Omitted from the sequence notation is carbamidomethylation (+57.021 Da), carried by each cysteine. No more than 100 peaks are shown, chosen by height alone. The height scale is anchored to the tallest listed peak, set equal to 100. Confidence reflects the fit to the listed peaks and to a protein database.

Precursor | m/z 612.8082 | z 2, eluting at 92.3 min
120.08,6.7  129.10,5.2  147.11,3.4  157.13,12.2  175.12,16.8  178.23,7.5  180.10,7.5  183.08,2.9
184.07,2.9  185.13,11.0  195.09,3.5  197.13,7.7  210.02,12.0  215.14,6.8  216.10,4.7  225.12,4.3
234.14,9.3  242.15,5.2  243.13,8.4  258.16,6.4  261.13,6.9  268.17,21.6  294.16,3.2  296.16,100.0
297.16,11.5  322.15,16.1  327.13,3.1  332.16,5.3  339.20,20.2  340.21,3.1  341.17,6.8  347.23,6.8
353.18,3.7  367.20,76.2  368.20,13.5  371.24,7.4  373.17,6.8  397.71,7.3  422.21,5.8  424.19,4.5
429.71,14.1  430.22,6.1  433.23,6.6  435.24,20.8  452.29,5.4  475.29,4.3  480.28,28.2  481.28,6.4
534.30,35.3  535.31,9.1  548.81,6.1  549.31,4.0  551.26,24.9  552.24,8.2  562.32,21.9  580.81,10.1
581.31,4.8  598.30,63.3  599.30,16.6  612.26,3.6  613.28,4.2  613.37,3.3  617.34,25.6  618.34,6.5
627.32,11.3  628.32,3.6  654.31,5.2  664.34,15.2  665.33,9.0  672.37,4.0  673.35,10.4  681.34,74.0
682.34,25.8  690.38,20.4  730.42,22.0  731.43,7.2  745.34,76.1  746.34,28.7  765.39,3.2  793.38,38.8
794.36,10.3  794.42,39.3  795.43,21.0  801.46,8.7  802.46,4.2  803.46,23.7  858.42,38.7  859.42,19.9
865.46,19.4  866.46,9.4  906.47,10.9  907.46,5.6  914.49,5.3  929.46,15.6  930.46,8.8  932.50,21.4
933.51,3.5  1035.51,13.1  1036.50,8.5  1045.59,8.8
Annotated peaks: 175.12 y1, 183.08 b2, 258.16 y2-CH4SO, 268.17 a3, 296.16 b3, 297.16 b3+i, 322.15 y2, 332.16 int ALM(ox), 339.20 a4, 340.21 a4+i, 341.17 y5-CH4SO²⁺, 367.20 b4, 368.20 b4+i, 371.24 y3-CH4SO, 373.17 y5²⁺, 397.71 y6-CH4SO²⁺, 424.19 int LM(ox)Y, 429.71 y6²⁺, 430.22 y6²⁺+i, 435.24 y3, 452.29 a5, 480.28 b5, 481.28 b5+i, 534.30 y4-CH4SO, 535.31 y4-CH4SO+i, 580.81 prec-CH4SO²⁺, 581.31 prec-CH4SO²⁺+i, 598.30 y4, 599.30 y4+i, 627.32 b6, 628.32 b6+i, 681.34 y5-CH4SO, 682.34 y5-CH4SO+i, 745.34 y5, 746.34 y5+i, 794.42 y6-CH4SO, 795.43 y6-CH4SO+i, 858.42 y6, 859.42 y6+i, 865.46 y7-CH4SO, 866.46 y7-CH4SO+i, 929.46 y7, 930.46 y7+i
Rank 1: (pyro)-QALALM(ox)YLM(ox)R - 99%
Formula: C54H89N13O15S2
Monoisotopic mass: 1223.6043 Da
Error: -2.0 ppm
Share of listed intensity explained: 64%
Cleavages seen: 8 of 9

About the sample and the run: Taxonomy: Magallana hongkongensis. Recorded for this sample: material: larval shell; time: larva. Cleaved with trypsin. Fragment spectra were generated by HCD and measured on Orbitrap Fusion Lumos.